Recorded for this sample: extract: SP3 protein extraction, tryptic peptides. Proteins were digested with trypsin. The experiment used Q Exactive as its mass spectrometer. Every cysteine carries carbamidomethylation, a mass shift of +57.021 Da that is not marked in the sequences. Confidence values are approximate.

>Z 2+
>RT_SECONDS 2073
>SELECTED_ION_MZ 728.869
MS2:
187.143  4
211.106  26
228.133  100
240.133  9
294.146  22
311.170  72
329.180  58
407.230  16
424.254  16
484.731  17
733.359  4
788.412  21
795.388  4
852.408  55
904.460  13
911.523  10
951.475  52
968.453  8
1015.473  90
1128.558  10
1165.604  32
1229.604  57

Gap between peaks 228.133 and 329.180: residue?
gap=101.047; residue=threonine (T); residue mass=101.048

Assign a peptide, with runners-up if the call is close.
  VQTIYGGTTEIM[Oxidation]K - 0.99

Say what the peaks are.
b2+: 228.133
y9+: 1015.473
b3-H2O+: 311.170
b3+: 329.180
y11+: 1229.604
y8+: 852.408
y9-CH4SO+: 951.475
y11-CH4SO+: 1165.604
b2-NH3+: 211.106
y2+: 294.146
y8-CH4SO+: 788.412
y3+: 407.230
b4-H2O+: 424.254
y10+: 1128.558
y7+: 795.388

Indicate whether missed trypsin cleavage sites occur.
There are none.

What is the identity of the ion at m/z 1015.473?
Ion: y9+. m/z: 1015.473. Corresponds to the last 9 residues (YGGTTEIMK), charge 1+.

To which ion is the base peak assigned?
The signal at m/z 228.133 corresponds to b2+, namely the first 2 residues (VQ), charge 1+.